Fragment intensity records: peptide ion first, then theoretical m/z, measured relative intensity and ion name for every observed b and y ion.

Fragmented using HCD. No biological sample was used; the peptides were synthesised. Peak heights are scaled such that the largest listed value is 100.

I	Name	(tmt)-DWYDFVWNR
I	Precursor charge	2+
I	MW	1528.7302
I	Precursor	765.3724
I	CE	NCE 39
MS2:
mz 175.119 intensity 49 [y1]
mz 289.162 intensity 10 [y2]
mz 345.197 intensity 71 [b1]
mz 475.241 intensity 13 [y3]
mz 531.276 intensity 21 [b2]
mz 574.310 intensity 8 [y4]
mz 694.340 intensity 12 [b3]
mz 721.378 intensity 84 [y5]
mz 809.367 intensity 100 [b4]
mz 836.405 intensity 10 [y6]
mz 956.435 intensity 41 [b5]
mz 999.468 intensity 10 [y7]
mz 1055.504 intensity 25 [b6]
mz 1185.548 intensity 24 [y8]
mz 1241.583 intensity 2 [b7]
//

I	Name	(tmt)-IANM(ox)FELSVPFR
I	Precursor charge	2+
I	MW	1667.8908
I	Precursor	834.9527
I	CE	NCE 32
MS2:
mz 175.119 intensity 45 [y1]
mz 322.187 intensity 4 [y2]
mz 343.254 intensity 100 [b1]
mz 414.291 intensity 49 [b2]
mz 419.240 intensity 52 [y3]
mz 518.309 intensity 14 [y4]
mz 528.334 intensity 32 [b3]
mz 605.341 intensity 17 [y5]
mz 675.370 intensity 14 [b4]
mz 718.425 intensity 46 [y6]
mz 822.438 intensity 7 [b5]
mz 847.467 intensity 12 [y7]
mz 951.481 intensity 19 [b6]
mz 994.536 intensity 24 [y8]
mz 1064.565 intensity 8 [b7]
mz 1141.571 intensity 4 [y9]
mz 1151.597 intensity 14 [b8]
mz 1250.665 intensity 12 [b9]
mz 1255.614 intensity 8 [y10]
mz 1326.651 intensity 19 [y11]
mz 1494.786 intensity 4 [b11]
//

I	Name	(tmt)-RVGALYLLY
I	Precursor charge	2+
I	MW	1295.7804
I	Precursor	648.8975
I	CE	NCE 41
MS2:
mz 182.081 intensity 19 [y1]
mz 295.165 intensity 14 [y2]
mz 307.203 intensity 15 [b4^2+]
mz 363.745 intensity 39 [b5^2+]
mz 386.271 intensity 10 [b1]
mz 445.276 intensity 97 [b6^2+]
mz 501.819 intensity 28 [b7^2+]
mz 542.361 intensity 4 [b3]
mz 613.398 intensity 20 [b4]
mz 726.482 intensity 75 [b5]
mz 889.546 intensity 100 [b6]
mz 1002.630 intensity 27 [b7]
//

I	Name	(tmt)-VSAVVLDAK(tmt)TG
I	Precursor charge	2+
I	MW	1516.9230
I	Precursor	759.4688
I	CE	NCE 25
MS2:
mz 329.239 intensity 46 [b1]
mz 416.271 intensity 11 [b2]
mz 487.308 intensity 25 [b3]
mz 586.376 intensity 45 [b4]
mz 605.382 intensity 100 [y4]
mz 671.429 intensity 51 [b9^2+]
mz 685.445 intensity 36 [b5]
mz 720.409 intensity 23 [y5]
mz 721.953 intensity 39 [b10^2+]
mz 798.529 intensity 22 [b6]
mz 833.493 intensity 33 [y6]
mz 913.556 intensity 71 [b7]
mz 932.561 intensity 31 [y7]
mz 984.593 intensity 9 [b8]
mz 1031.630 intensity 12 [y8]
mz 1102.667 intensity 11 [y9]
mz 1189.699 intensity 46 [y10]
//

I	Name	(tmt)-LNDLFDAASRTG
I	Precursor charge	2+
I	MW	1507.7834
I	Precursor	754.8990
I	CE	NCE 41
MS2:
mz 177.087 intensity 8 [y2]
mz 333.188 intensity 5 [y3]
mz 343.254 intensity 22 [b1]
mz 420.220 intensity 6 [y4]
mz 457.297 intensity 14 [b2]
mz 491.257 intensity 5 [y5]
mz 562.294 intensity 100 [y6]
mz 572.324 intensity 75 [b3]
mz 666.859 intensity 3 [b10^2+]
mz 677.321 intensity 7 [y7]
mz 685.408 intensity 33 [b4]
mz 824.390 intensity 7 [y8]
mz 832.477 intensity 7 [b5]
mz 937.474 intensity 31 [y9]
mz 947.504 intensity 39 [b6]
mz 1018.541 intensity 9 [b7]
mz 1052.501 intensity 5 [y10]
mz 1089.578 intensity 6 [b8]
mz 1166.544 intensity 9 [y11]
//